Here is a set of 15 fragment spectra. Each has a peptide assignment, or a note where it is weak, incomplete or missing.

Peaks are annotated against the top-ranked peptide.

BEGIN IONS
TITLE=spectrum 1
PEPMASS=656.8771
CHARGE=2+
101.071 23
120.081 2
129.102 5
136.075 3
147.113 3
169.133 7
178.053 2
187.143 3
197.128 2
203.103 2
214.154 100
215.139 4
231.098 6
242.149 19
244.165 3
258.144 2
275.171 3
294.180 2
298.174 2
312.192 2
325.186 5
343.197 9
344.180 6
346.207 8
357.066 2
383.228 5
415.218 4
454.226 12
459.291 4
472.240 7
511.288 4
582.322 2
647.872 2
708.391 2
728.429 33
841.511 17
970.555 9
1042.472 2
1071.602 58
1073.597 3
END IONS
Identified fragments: 101.071 -> a1+ | 129.102 -> y1-H2O+ | 147.113 -> y1+ | 187.143 -> int. IT-CO | 197.128 -> int. IT-H2O | 203.103 -> int. TE-CO | 214.154 -> a2+ | 215.139 -> int. IT | 231.098 -> int. TE | 242.149 -> b2+ | 258.144 -> y2-NH3+ | 275.171 -> y2+ | 294.180 -> int. PTI-H2O | 312.192 -> int. PTI | 325.186 -> b3-H2O+ | 343.197 -> b3+ | 344.180 -> int. ITE | 346.207 -> y3+ | 383.228 -> int. IAPT | 415.218 -> int. TEIA | 454.226 -> b4-H2O+ | 459.291 -> y4+ | 472.240 -> b4+ | 511.288 -> int. PTIAQ | 647.872 -> p-H2O++ | 728.429 -> y7+ | 841.511 -> y8+ | 970.555 -> y9+ | 1071.602 -> y10+
Possible identities: {"[Carbamidomethyl]-AITEIAPTIAQK": "likely, 65%", "anything else": "unlikely, 35%"}

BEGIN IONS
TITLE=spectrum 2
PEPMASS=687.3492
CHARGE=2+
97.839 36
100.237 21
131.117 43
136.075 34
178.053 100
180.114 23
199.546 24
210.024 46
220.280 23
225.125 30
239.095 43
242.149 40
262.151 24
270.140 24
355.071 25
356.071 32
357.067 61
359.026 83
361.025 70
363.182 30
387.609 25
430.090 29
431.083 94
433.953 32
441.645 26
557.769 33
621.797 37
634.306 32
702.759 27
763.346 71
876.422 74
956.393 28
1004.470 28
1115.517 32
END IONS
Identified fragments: 225.125 -> b2-NH3+ | 242.149 -> b2+ | 363.182 -> y3+ | 557.769 -> y10-H2O++ | 621.797 -> y11-H2O++ | 634.306 -> y6+ | 763.346 -> y7+ | 876.422 -> y8+ | 1004.470 -> y9+ | 1115.517 -> y10-NH3+
Possible identities: {"LQQQIES[Formyl]GVSEK": "likely, 80%", "anything else": "unlikely, 20%"}

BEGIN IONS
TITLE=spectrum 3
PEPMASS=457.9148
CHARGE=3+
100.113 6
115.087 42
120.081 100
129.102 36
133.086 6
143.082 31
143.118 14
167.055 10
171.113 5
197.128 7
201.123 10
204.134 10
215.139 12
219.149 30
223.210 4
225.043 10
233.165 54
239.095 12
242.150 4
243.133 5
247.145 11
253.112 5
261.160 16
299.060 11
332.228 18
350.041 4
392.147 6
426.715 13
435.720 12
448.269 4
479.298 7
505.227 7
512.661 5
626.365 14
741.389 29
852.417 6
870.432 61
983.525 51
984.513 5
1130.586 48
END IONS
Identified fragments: 115.087 -> a2+ | 120.081 -> Imm-F | 129.102 -> y1-H2O+ | 143.082 -> b2+ | 143.118 -> int. AV-CO | 171.113 -> int. AV | 215.139 -> int. LE-CO | 219.149 -> int. VF-CO | 233.165 -> int. FL-CO | 242.150 -> b3+ | 243.133 -> int. LE | 247.145 -> int. VF | 261.160 -> int. FL | 332.228 -> y2+ | 392.147 -> int. EDF | 426.715 -> y6-H2O++ | 435.720 -> y6++ | 479.298 -> y3+ | 505.227 -> int. FLED | 626.365 -> y4+ | 741.389 -> y5+ | 852.417 -> y6-H2O+ | 870.432 -> y6+ | 983.525 -> y7+ | 1130.586 -> y8+
Possible identities: {"AAVFLEDFFK[Carbamidomethyl]K": "possible, 60%", "AAVFLEDFFKK[Carbamidomethyl]": "unlikely, 15%", "anything else": "unlikely, 25%"}

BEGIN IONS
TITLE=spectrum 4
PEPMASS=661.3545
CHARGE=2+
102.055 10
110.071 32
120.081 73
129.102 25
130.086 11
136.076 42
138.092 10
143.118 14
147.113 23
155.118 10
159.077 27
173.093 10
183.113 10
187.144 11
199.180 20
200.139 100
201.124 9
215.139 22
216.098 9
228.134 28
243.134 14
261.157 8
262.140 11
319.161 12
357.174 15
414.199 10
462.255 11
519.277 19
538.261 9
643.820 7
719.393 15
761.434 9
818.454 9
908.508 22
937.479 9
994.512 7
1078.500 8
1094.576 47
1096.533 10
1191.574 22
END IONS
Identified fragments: 102.055 -> Imm-E | 120.081 -> Imm-F | 129.102 -> y1-H2O+ | 130.086 -> y1-NH3+ | 147.113 -> y1+ | 183.113 -> int. SI-H2O | 200.139 -> a2+ | 201.124 -> int. SI | 215.139 -> int. IE-CO | 228.134 -> b2+ | 243.134 -> int. IE | 319.161 -> y2+ | 357.174 -> b3+ | 519.277 -> y4+ | 719.393 -> y6+ | 818.454 -> y7+ | 1094.576 -> y9+
Possible identities: {"NIEFVSISID[Carbamidomethyl]K": "possible, 50%", "NIE[Carbamidomethyl]FVSISIDK": "unlikely, 25%", "anything else": "unlikely, 25%"}

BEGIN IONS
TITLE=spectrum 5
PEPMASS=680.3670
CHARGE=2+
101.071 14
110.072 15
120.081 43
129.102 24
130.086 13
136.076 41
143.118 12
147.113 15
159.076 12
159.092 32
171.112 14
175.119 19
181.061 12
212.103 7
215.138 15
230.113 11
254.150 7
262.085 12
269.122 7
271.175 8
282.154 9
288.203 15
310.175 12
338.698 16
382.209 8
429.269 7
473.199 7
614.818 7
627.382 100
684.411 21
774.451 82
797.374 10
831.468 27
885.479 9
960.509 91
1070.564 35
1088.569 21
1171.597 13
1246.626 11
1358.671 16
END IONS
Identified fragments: 101.071 -> Imm-Q | 120.081 -> Imm-F | 143.118 -> a2+ | 159.076 -> int. GT | 171.112 -> b2+ | 175.119 -> y1+ | 212.103 -> int. TQ-H2O | 230.113 -> int. TQ | 254.150 -> b3-H2O+ | 271.175 -> y2-NH3+ | 288.203 -> y2+ | 382.209 -> b4-H2O+ | 473.199 -> int. GTQE[Carbamidomethyl] | 614.818 -> y10-H2O++ | 627.382 -> y5+ | 774.451 -> y6+ | 960.509 -> y7+ | 1070.564 -> y8-H2O+ | 1088.569 -> y8+ | 1171.597 -> y9-H2O+ | 1246.626 -> y10+
Possible identities: {"LGTQE[Carbamidomethyl]FPEILR": "likely, 70%", "anything else": "unlikely, 30%"}

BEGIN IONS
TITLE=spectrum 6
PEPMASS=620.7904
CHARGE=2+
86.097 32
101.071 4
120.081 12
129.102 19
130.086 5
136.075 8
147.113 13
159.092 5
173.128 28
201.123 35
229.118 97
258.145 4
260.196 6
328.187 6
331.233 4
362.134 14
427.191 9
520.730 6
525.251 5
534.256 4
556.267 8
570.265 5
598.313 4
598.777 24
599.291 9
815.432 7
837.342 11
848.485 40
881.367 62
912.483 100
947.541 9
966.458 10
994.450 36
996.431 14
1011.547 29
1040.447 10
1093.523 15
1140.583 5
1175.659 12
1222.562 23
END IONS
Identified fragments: 86.097 -> Imm-L/I | 101.071 -> Imm-Q | 173.128 -> a2+ | 201.123 -> b2+ | 229.118 -> y2-H2O+ | 258.145 -> b3+ | 881.367 -> b9+ | 966.458 -> a10+ | 994.450 -> b10+ | 1040.447 -> y10+ | 1093.523 -> b11+
Possible identities: {"TVGAGQVTEIVE + a calcium ion in place of two protons (+37.947 Da) (site open)": "possible, 40%", "anything else": "possible, 60%"}

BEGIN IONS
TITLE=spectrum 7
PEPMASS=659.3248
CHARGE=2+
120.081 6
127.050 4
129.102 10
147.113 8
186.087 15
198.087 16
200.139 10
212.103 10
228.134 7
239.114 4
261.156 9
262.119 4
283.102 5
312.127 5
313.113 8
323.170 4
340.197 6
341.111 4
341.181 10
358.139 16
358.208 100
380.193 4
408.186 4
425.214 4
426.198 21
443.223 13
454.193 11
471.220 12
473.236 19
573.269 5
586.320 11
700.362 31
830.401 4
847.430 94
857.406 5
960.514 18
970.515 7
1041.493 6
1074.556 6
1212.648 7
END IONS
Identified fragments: 120.081 -> Imm-F | 129.102 -> y1-H2O+ | 147.113 -> y1+ | 186.087 -> int. AN | 200.139 -> int. NI-CO | 212.103 -> int. PN | 228.134 -> int. NI | 261.156 -> y2+ | 262.119 -> int. FN | 340.197 -> y3-H2O+ | 341.111 -> b4-NH3+ | 341.181 -> y3-NH3+ | 358.139 -> b4+ | 358.208 -> y3+ | 443.223 -> a5+ | 454.193 -> b5-NH3+ | 471.220 -> b5+ | 473.236 -> y4+ | 586.320 -> y5+ | 700.362 -> y6+ | 830.401 -> y7-NH3+ | 847.430 -> y7+ | 960.514 -> y8+ | 1074.556 -> y9+
Possible identities: {"[Formyl]-GSANIFNLDPNK": "possible, 40%", "GS[Formyl]ANIFNLDPNK": "unlikely, 20%", "anything else": "possible, 40%"}

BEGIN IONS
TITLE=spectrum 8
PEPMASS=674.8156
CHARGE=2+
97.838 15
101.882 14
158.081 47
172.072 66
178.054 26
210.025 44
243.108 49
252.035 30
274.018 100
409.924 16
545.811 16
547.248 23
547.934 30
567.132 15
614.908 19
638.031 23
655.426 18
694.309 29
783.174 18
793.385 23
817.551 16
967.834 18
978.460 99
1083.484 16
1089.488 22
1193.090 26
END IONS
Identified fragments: 172.072 -> b2+ | 243.108 -> b3+ | 547.248 -> y5+ | 694.309 -> y6+ | 793.385 -> y7+ | 978.460 -> y9+ | 1089.488 -> y10-NH3+
Possible identities: {"NGAQGQVFD[Carbamidomethyl]GGNK": "likely, 70%", "anything else": "unlikely, 30%"}

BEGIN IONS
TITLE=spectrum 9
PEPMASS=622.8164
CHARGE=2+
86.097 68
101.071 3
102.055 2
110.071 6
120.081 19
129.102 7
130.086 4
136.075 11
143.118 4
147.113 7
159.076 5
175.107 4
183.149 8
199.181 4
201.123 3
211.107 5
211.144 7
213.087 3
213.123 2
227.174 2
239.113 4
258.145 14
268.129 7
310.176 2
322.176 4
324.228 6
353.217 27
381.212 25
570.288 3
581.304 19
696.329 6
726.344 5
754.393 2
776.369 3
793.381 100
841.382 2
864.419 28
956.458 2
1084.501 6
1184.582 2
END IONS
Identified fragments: 86.097 -> Imm-L/I | 120.081 -> Imm-F | 159.076 -> int. GT | 211.107 -> b2+ | 213.087 -> int. PD | 268.129 -> b3+ | 353.217 -> a4+ | 381.212 -> b4+ | 581.304 -> y5+ | 696.329 -> y6+ | 793.381 -> y7+ | 864.419 -> y8+
Possible identities: {"IN[Ammonia-loss]GIAPDTFGTR": "likely, 75%", "anything else": "unlikely, 25%"}

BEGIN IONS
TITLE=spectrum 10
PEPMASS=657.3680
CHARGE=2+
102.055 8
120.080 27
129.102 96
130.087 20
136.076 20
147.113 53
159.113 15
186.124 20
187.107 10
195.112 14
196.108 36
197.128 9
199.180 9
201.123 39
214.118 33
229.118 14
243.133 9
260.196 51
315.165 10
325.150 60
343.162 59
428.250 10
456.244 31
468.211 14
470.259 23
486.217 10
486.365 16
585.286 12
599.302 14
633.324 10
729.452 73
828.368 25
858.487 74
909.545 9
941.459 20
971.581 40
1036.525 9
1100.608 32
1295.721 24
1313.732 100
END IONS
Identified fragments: 102.055 -> Imm-E | 129.102 -> y1-H2O+ | 130.087 -> y1-NH3+ | 147.113 -> y1+ | 186.124 -> a2+ | 196.108 -> b2-H2O+ | 201.123 -> int. DL-CO | 214.118 -> b2+ | 229.118 -> int. DL | 243.133 -> int. EL | 260.196 -> y2+ | 315.165 -> a3+ | 325.150 -> b3-H2O+ | 343.162 -> b3+ | 428.250 -> a4+ | 456.244 -> b4+ | 486.365 -> y4+ | 585.286 -> b5+ | 729.452 -> y7+ | 828.368 -> b8+ | 858.487 -> y8+ | 941.459 -> b9+ | 971.581 -> y9+ | 1036.525 -> b10-H2O+ | 1100.608 -> y10+ | 1313.732 -> p+
Possible identities: {"[Formyl]-GKELEAGDLILK": "probable, 90%"}

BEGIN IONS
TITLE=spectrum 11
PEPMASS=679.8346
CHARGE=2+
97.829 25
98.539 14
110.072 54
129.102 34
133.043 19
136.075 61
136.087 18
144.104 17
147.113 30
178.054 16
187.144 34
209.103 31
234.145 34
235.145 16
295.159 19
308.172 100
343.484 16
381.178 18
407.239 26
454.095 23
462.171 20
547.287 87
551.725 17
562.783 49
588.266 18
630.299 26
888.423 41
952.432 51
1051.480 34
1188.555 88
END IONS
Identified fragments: 110.072 -> Imm-H | 129.102 -> y1-H2O+ | 147.113 -> y1+ | 209.103 -> int. AH | 234.145 -> y2+ | 308.172 -> b3+ | 381.178 -> y3+ | 407.239 -> b4+ | 630.299 -> y11++ | 952.432 -> y8+ | 1188.555 -> y10+
Possible identities: {"VAHVDVS[Formyl]EIM[Oxidation]SK": "likely, 80%", "anything else": "unlikely, 20%"}

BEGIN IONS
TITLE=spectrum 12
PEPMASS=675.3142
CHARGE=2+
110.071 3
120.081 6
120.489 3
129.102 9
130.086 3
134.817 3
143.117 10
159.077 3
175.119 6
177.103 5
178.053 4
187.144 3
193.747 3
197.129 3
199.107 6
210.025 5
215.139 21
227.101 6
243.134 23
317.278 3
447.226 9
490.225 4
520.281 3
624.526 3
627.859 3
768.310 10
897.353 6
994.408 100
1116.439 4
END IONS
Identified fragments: 175.119 -> y1+ | 199.107 -> int. PE-CO | 215.139 -> a2+ | 227.101 -> int. PE | 243.134 -> b2+ | 490.225 -> y3+ | 768.310 -> y5+ | 897.353 -> y6+ | 994.408 -> y7+
Possible identities: {"EILPEYDEE[Carbamidomethyl]R": "unlikely, 35%", "EILPEYDE[Carbamidomethyl]ER": "unlikely, 35%", "anything else": "unlikely, 30%"}

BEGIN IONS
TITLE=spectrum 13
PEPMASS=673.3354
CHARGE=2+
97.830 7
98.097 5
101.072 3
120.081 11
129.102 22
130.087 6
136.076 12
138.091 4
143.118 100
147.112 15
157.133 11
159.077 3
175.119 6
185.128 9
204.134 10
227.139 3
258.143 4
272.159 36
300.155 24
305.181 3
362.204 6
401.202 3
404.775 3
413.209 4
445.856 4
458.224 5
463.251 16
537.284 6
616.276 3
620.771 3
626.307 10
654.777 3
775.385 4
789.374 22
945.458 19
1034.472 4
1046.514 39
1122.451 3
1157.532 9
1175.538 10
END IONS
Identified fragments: 129.102 -> y1-H2O+ | 130.087 -> y1-NH3+ | 136.076 -> Imm-Y | 143.118 -> a1+ | 147.112 -> y1+ | 159.077 -> int. TG | 204.134 -> y2+ | 258.143 -> int. TGV | 272.159 -> a2+ | 300.155 -> b2+ | 305.181 -> y3+ | 362.204 -> y4+ | 401.202 -> b3+ | 458.224 -> b4+ | 463.251 -> y5+ | 626.307 -> y6+ | 789.374 -> y7+ | 945.458 -> y9+ | 1046.514 -> y10+ | 1157.532 -> y11-H2O+
Possible identities: {"[Carbamidomethyl]-LETGVYYTGTGK": "likely, 70%", "anything else": "unlikely, 30%"}

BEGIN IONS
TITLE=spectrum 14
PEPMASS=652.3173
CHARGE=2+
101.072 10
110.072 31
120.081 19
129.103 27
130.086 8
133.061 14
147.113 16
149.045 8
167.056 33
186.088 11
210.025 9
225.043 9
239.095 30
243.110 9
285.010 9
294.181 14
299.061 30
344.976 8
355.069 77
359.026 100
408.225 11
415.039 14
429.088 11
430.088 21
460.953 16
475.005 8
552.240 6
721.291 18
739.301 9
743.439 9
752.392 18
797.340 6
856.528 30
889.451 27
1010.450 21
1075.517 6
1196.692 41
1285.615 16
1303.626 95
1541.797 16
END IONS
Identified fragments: 110.072 -> Imm-H | 120.081 -> Imm-F | 129.103 -> y1-H2O+ | 130.086 -> y1-NH3+ | 147.113 -> y1+ | 294.181 -> y2+ | 408.225 -> y3+ | 552.240 -> b5+ | 752.392 -> y7+ | 797.340 -> b8+ | 889.451 -> y8+ | 1010.450 -> b10+ | 1075.517 -> y10+ | 1303.626 -> p+
Possible identities: {"[Formyl]-VTGEHSGTVNFK": "probable, 85%", "VT[Formyl]GEHSGTVNFK": "unlikely, 5%"}

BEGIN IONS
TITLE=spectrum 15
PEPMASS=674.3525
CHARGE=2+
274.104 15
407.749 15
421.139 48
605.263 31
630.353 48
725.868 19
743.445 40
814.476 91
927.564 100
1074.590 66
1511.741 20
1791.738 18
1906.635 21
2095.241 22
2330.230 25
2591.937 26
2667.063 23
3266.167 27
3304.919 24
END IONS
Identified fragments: 274.104 -> b2+ | 407.749 -> y7++ | 421.139 -> b3+ | 605.263 -> b5+ | 630.353 -> y5+ | 743.445 -> y6+ | 814.476 -> y7+ | 927.564 -> y8+ | 1074.590 -> y9+
Possible identities: {"SE[Carbamidomethyl]M[Oxidation]IAILDNLR": "possible, 50%", "[Carbamidomethyl]-SEM[Oxidation]IAILDNLR": "unlikely, 25%", "anything else": "unlikely, 25%"}

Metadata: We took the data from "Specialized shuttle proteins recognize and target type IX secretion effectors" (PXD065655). Sample: Flavobacterium johnsoniae. The digesting enzyme was trypsin. Measurements were performed with Q Exactive Plus as the instrument. Note that fragments of known charge are reported as if singly charged.